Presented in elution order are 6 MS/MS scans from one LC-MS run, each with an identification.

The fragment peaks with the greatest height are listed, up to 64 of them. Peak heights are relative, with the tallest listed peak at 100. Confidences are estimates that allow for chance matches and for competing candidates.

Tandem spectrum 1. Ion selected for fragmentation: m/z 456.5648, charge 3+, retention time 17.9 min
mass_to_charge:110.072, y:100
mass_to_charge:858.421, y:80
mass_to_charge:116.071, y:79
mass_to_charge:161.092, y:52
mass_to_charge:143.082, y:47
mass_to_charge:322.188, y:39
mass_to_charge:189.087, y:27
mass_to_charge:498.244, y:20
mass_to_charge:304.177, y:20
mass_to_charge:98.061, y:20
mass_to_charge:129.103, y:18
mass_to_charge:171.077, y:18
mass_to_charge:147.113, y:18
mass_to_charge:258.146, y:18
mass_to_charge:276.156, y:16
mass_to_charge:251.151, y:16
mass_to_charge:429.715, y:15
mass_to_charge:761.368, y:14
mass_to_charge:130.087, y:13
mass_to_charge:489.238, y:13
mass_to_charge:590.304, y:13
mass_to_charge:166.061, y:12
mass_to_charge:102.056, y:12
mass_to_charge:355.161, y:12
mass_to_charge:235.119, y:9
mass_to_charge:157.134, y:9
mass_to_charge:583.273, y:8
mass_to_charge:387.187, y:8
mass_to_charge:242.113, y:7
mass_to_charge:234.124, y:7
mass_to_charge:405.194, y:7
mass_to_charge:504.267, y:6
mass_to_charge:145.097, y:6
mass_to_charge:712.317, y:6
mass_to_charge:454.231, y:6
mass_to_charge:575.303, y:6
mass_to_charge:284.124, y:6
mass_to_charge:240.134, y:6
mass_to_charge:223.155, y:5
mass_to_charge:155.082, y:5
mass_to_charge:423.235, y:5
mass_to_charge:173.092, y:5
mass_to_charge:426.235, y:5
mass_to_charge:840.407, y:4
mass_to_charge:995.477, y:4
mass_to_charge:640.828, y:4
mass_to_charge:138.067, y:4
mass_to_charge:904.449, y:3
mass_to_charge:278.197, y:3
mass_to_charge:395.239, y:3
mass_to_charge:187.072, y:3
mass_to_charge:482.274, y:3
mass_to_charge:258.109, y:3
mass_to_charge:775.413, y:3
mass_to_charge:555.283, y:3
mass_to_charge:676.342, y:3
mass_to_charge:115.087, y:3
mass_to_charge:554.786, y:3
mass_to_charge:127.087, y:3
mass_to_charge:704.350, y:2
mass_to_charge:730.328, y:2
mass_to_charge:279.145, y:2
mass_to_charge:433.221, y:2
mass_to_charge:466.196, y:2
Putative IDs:
#1 STAIHPGEAVEEK, 99%
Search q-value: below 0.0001; Source protein: Uncharacterized protein (Pden_0910, A1B0H7); Order taken from the database: V10-E11
Identified fragments:
mass_to_charge:110.072, y:100, id:immonium H
mass_to_charge:858.421, y:80, id:y8
mass_to_charge:116.071, y:79, id:?
mass_to_charge:161.092, y:52, id:a2
mass_to_charge:143.082, y:47, id:?
mass_to_charge:322.188, y:39, id:AIH internal
mass_to_charge:189.087, y:27, id:b2
mass_to_charge:498.244, y:20, id:y9^2
mass_to_charge:304.177, y:20, id:?
mass_to_charge:98.061, y:20, id:?
mass_to_charge:129.103, y:18, id:y1-H2O
mass_to_charge:171.077, y:18, id:b2-H2O
mass_to_charge:147.113, y:18, id:y1
mass_to_charge:258.146, y:18, id:y2-H2O
mass_to_charge:276.156, y:16, id:y2
mass_to_charge:251.151, y:16, id:IH internal
mass_to_charge:429.715, y:15, id:y8^2
mass_to_charge:761.368, y:14, id:y7
mass_to_charge:130.087, y:13, id:y1-NH3
mass_to_charge:489.238, y:13, id:y9-H2O^2
mass_to_charge:590.304, y:13, id:y11^2
mass_to_charge:166.061, y:12, id:?
mass_to_charge:102.056, y:12, id:immonium E
mass_to_charge:355.161, y:12, id:PGEA internal
mass_to_charge:235.119, y:9, id:HP internal
mass_to_charge:157.134, y:9, id:?
mass_to_charge:583.273, y:8, id:PGEAVE internal
mass_to_charge:387.187, y:8, id:y3-H2O
mass_to_charge:242.113, y:7, id:b3-H2O
mass_to_charge:234.124, y:7, id:?
mass_to_charge:405.194, y:7, id:?
mass_to_charge:504.267, y:6, id:y4
mass_to_charge:145.097, y:6, id:TA-CO internal
mass_to_charge:712.317, y:6, id:?
mass_to_charge:454.231, y:6, id:PGEAV internal
mass_to_charge:575.303, y:6, id:y5
mass_to_charge:284.124, y:6, id:PGE internal
mass_to_charge:240.134, y:6, id:?
mass_to_charge:223.155, y:5, id:IH-CO internal
mass_to_charge:155.082, y:5, id:PG internal
mass_to_charge:423.235, y:5, id:TAIH internal
mass_to_charge:173.092, y:5, id:TA internal
mass_to_charge:426.235, y:5, id:?
mass_to_charge:840.407, y:4, id:y8-H2O
mass_to_charge:995.477, y:4, id:y9
mass_to_charge:640.828, y:4, id:y12^2
mass_to_charge:138.067, y:4, id:?
mass_to_charge:904.449, y:3, id:?
mass_to_charge:278.197, y:3, id:?
mass_to_charge:395.239, y:3, id:?
mass_to_charge:187.072, y:3, id:GE internal
mass_to_charge:482.274, y:3, id:?
mass_to_charge:258.109, y:3, id:GEA internal
mass_to_charge:775.413, y:3, id:?
mass_to_charge:555.283, y:3, id:y10^2 13C
mass_to_charge:676.342, y:3, id:?
mass_to_charge:115.087, y:3, id:?
mass_to_charge:554.786, y:3, id:y10^2
mass_to_charge:127.087, y:3, id:PG-CO internal
mass_to_charge:704.350, y:2, id:y6
mass_to_charge:730.328, y:2, id:?
mass_to_charge:279.145, y:2, id:?
mass_to_charge:433.221, y:2, id:?
mass_to_charge:466.196, y:2, id:?

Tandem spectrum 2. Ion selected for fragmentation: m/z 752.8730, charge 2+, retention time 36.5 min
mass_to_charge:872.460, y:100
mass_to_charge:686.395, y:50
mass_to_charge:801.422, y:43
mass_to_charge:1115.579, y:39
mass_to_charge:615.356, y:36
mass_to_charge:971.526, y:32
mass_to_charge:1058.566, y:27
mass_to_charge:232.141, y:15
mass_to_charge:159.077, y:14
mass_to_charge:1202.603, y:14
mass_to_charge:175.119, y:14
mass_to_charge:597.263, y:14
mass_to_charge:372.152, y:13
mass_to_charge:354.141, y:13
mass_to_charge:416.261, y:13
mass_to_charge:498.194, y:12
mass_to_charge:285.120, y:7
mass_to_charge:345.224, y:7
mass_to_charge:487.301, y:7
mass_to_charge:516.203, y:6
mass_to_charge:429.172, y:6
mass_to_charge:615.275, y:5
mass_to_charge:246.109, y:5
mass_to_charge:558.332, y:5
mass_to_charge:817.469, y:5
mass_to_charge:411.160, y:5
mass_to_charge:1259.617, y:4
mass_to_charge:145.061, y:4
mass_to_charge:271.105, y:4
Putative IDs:
#1 TGSGSGSVADAGAAALGR, 99%
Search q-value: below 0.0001; Source protein: Electron transport protein SCO1/SenC (Pden_4443, A1BAG3); Order taken from the database: T1-G2
Identified fragments:
mass_to_charge:872.460, y:100, id:y10
mass_to_charge:686.395, y:50, id:y8
mass_to_charge:801.422, y:43, id:y9
mass_to_charge:1115.579, y:39, id:y13
mass_to_charge:615.356, y:36, id:y7
mass_to_charge:971.526, y:32, id:y11
mass_to_charge:1058.566, y:27, id:y12
mass_to_charge:232.141, y:15, id:y2
mass_to_charge:159.077, y:14, id:b2
mass_to_charge:1202.603, y:14, id:y14
mass_to_charge:175.119, y:14, id:y1
mass_to_charge:597.263, y:14, id:?
mass_to_charge:372.152, y:13, id:b5-H2O
mass_to_charge:354.141, y:13, id:?
mass_to_charge:416.261, y:13, id:y4
mass_to_charge:498.194, y:12, id:?
mass_to_charge:285.120, y:7, id:b4-H2O
mass_to_charge:345.224, y:7, id:y3
mass_to_charge:487.301, y:7, id:y5
mass_to_charge:516.203, y:6, id:b7-H2O
mass_to_charge:429.172, y:6, id:b6-H2O
mass_to_charge:615.275, y:5, id:b8-H2O
mass_to_charge:246.109, y:5, id:b3
mass_to_charge:558.332, y:5, id:y6
mass_to_charge:817.469, y:5, id:?
mass_to_charge:411.160, y:5, id:?
mass_to_charge:1259.617, y:4, id:?
mass_to_charge:145.061, y:4, id:GS internal
mass_to_charge:271.105, y:4, id:?

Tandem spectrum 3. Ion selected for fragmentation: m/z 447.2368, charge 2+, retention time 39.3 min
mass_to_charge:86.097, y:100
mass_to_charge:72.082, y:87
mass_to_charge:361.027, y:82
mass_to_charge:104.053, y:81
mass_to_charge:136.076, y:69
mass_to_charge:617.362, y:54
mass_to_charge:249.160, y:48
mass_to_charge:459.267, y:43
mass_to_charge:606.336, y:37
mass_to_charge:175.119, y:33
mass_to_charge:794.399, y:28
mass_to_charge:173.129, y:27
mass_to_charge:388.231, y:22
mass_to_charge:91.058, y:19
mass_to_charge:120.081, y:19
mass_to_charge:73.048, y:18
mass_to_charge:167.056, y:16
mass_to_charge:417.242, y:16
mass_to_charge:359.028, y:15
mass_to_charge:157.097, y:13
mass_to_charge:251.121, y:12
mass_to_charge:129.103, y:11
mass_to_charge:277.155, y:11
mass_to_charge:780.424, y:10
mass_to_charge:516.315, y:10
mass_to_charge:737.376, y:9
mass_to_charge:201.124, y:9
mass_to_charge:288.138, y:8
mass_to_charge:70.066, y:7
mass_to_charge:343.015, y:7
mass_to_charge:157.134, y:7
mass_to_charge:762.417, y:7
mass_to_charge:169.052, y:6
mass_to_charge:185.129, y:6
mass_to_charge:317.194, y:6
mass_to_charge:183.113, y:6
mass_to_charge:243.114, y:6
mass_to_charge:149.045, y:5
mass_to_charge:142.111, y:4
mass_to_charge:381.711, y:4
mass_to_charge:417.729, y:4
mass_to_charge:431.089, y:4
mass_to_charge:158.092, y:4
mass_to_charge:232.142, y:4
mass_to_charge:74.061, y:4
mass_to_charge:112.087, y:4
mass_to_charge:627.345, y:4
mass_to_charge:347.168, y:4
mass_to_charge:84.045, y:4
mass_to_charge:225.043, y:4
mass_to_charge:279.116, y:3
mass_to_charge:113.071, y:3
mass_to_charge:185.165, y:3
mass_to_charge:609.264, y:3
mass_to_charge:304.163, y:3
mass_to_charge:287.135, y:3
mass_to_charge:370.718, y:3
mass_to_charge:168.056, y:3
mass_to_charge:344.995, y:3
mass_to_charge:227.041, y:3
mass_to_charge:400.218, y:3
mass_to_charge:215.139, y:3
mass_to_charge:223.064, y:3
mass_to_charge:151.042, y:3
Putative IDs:
#1 VGMFAAAAR, 99%
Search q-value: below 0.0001; Source protein: 5-bromo-4-chloroindolyl phosphate hydrolysis protein (Pden_0535, A1AZF3); Order taken from the database: none
Identified fragments:
mass_to_charge:86.097, y:100, id:?
mass_to_charge:72.082, y:87, id:immonium V
mass_to_charge:361.027, y:82, id:?
mass_to_charge:104.053, y:81, id:immonium M
mass_to_charge:136.076, y:69, id:?
mass_to_charge:617.362, y:54, id:?
mass_to_charge:249.160, y:48, id:?
mass_to_charge:459.267, y:43, id:y5
mass_to_charge:606.336, y:37, id:y6
mass_to_charge:175.119, y:33, id:y1
mass_to_charge:794.399, y:28, id:y8
mass_to_charge:173.129, y:27, id:?
mass_to_charge:388.231, y:22, id:y4
mass_to_charge:91.058, y:19, id:?
mass_to_charge:120.081, y:19, id:immonium F
mass_to_charge:73.048, y:18, id:?
mass_to_charge:167.056, y:16, id:?
mass_to_charge:417.242, y:16, id:?
mass_to_charge:359.028, y:15, id:?
mass_to_charge:157.097, y:13, id:b2
mass_to_charge:251.121, y:12, id:?
mass_to_charge:129.103, y:11, id:a2
mass_to_charge:277.155, y:11, id:?
mass_to_charge:780.424, y:10, id:?
mass_to_charge:516.315, y:10, id:?
mass_to_charge:737.376, y:9, id:y7
mass_to_charge:201.124, y:9, id:?
mass_to_charge:288.138, y:8, id:b3
mass_to_charge:70.066, y:7, id:?
mass_to_charge:343.015, y:7, id:?
mass_to_charge:157.134, y:7, id:?
mass_to_charge:762.417, y:7, id:?
mass_to_charge:169.052, y:6, id:?
mass_to_charge:185.129, y:6, id:?
mass_to_charge:317.194, y:6, id:y3
mass_to_charge:183.113, y:6, id:?
mass_to_charge:243.114, y:6, id:?
mass_to_charge:149.045, y:5, id:?
mass_to_charge:142.111, y:4, id:?
mass_to_charge:381.711, y:4, id:?
mass_to_charge:417.729, y:4, id:?
mass_to_charge:431.089, y:4, id:?
mass_to_charge:158.092, y:4, id:y1-NH3
mass_to_charge:232.142, y:4, id:?
mass_to_charge:74.061, y:4, id:?
mass_to_charge:112.087, y:4, id:immonium R-NH3
mass_to_charge:627.345, y:4, id:?
mass_to_charge:347.168, y:4, id:?
mass_to_charge:84.045, y:4, id:?
mass_to_charge:225.043, y:4, id:?
mass_to_charge:279.116, y:3, id:?
mass_to_charge:113.071, y:3, id:?
mass_to_charge:185.165, y:3, id:?
mass_to_charge:609.264, y:3, id:?
mass_to_charge:304.163, y:3, id:?
mass_to_charge:287.135, y:3, id:?
mass_to_charge:370.718, y:3, id:?
mass_to_charge:168.056, y:3, id:?
mass_to_charge:344.995, y:3, id:?
mass_to_charge:227.041, y:3, id:?
mass_to_charge:400.218, y:3, id:?
mass_to_charge:215.139, y:3, id:?
mass_to_charge:223.064, y:3, id:?
mass_to_charge:151.042, y:3, id:?

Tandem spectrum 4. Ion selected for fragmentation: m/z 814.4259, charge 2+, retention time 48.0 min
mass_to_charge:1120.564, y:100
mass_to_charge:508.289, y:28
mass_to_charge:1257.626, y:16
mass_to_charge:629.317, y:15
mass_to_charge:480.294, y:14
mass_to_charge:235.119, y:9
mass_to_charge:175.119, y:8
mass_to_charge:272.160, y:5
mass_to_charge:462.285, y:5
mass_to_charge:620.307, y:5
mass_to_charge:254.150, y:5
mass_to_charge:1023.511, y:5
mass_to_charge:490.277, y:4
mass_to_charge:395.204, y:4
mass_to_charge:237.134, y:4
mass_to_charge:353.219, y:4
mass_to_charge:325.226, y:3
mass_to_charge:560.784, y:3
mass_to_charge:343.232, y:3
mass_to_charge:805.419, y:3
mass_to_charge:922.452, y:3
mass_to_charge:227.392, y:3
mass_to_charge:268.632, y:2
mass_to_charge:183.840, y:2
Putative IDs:
#1 IGTVHPTEQFTIER, 90%
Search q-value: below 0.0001; Source protein: Anthranilate synthase component 1 (trpE, A1B3Y0); Order taken from the database: I1-T3, E8-E13
Identified fragments:
mass_to_charge:1120.564, y:100, id:y9
mass_to_charge:508.289, y:28, id:b5
mass_to_charge:1257.626, y:16, id:y10
mass_to_charge:629.317, y:15, id:y10^2
mass_to_charge:480.294, y:14, id:a5
mass_to_charge:235.119, y:9, id:HP internal
mass_to_charge:175.119, y:8, id:y1
mass_to_charge:272.160, y:5, id:b3
mass_to_charge:462.285, y:5, id:?
mass_to_charge:620.307, y:5, id:y10-H2O^2
mass_to_charge:254.150, y:5, id:b3-H2O
mass_to_charge:1023.511, y:5, id:y8
mass_to_charge:490.277, y:4, id:b5-H2O
mass_to_charge:395.204, y:4, id:GTVH internal
mass_to_charge:237.134, y:4, id:VH internal
mass_to_charge:353.219, y:4, id:b4-H2O
mass_to_charge:325.226, y:3, id:?
mass_to_charge:560.784, y:3, id:y9^2
mass_to_charge:343.232, y:3, id:?
mass_to_charge:805.419, y:3, id:p-H2O^2
mass_to_charge:922.452, y:3, id:y7
mass_to_charge:227.392, y:3, id:?
mass_to_charge:268.632, y:2, id:?
mass_to_charge:183.840, y:2, id:?

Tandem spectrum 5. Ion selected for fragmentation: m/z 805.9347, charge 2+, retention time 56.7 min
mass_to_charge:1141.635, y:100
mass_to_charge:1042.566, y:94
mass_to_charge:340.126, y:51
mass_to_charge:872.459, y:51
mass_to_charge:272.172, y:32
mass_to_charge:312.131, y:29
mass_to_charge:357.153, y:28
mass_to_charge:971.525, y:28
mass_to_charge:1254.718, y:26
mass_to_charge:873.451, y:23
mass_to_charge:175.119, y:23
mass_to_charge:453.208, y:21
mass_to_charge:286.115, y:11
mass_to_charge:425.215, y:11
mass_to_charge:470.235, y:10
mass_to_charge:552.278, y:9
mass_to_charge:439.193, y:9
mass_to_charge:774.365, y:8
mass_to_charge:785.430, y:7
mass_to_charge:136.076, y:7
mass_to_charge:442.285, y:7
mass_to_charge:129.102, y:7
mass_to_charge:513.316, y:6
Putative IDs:
#1 NGGGAIVAVSSNAAGIPR, 99%
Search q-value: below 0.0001; Source protein: Short-chain dehydrogenase/reductase SDR (Pden_2384, A1B4N0); Order taken from the database: N1-G4, S11-A13, A14-I16
Identified fragments:
mass_to_charge:1141.635, y:100, id:y12
mass_to_charge:1042.566, y:94, id:y11
mass_to_charge:340.126, y:51, id:b5-NH3
mass_to_charge:872.459, y:51, id:y9
mass_to_charge:272.172, y:32, id:y2
mass_to_charge:312.131, y:29, id:?
mass_to_charge:357.153, y:28, id:b5
mass_to_charge:971.525, y:28, id:y10
mass_to_charge:1254.718, y:26, id:y13
mass_to_charge:873.451, y:23, id:?
mass_to_charge:175.119, y:23, id:y1
mass_to_charge:453.208, y:21, id:b6-NH3
mass_to_charge:286.115, y:11, id:b4
mass_to_charge:425.215, y:11, id:?
mass_to_charge:470.235, y:10, id:b6
mass_to_charge:552.278, y:9, id:b7-NH3
mass_to_charge:439.193, y:9, id:?
mass_to_charge:774.365, y:8, id:?
mass_to_charge:785.430, y:7, id:y8
mass_to_charge:136.076, y:7, id:?
mass_to_charge:442.285, y:7, id:?
mass_to_charge:129.102, y:7, id:?
mass_to_charge:513.316, y:6, id:y5

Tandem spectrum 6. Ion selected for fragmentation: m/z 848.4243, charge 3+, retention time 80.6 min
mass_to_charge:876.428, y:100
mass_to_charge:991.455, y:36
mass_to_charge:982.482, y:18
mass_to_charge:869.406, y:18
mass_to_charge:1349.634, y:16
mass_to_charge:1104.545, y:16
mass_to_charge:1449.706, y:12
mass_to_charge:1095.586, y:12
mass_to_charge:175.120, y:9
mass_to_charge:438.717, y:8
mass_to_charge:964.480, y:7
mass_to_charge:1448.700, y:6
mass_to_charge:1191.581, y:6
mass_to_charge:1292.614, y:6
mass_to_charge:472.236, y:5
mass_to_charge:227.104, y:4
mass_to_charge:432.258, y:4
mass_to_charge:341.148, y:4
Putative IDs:
#1 EKVDPDANIIVGSTLDPSMEGSIR, 90%
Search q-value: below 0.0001; Source protein: Cell division protein FtsZ (ftsZ, A1BAK7); Order taken from the database: E1-D4, P5-N8, S13-T14, P17-E20, G21-I23
Identified fragments:
mass_to_charge:876.428, y:100, id:y8
mass_to_charge:991.455, y:36, id:y9
mass_to_charge:982.482, y:18, id:b9
mass_to_charge:869.406, y:18, id:b8
mass_to_charge:1349.634, y:16, id:y13
mass_to_charge:1104.545, y:16, id:y10
mass_to_charge:1449.706, y:12, id:?
mass_to_charge:1095.586, y:12, id:b10
mass_to_charge:175.120, y:9, id:y1
mass_to_charge:438.717, y:8, id:y8^2
mass_to_charge:964.480, y:7, id:b9-H2O
mass_to_charge:1448.700, y:6, id:y14
mass_to_charge:1191.581, y:6, id:?
mass_to_charge:1292.614, y:6, id:y12
mass_to_charge:472.236, y:5, id:b4
mass_to_charge:227.104, y:4, id:?
mass_to_charge:432.258, y:4, id:y4
mass_to_charge:341.148, y:4, id:?

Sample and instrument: The sample under study is from Paracoccus denitrificans PD1222. Proteins were digested with trypsin. Note that the instrument was Q Exactive.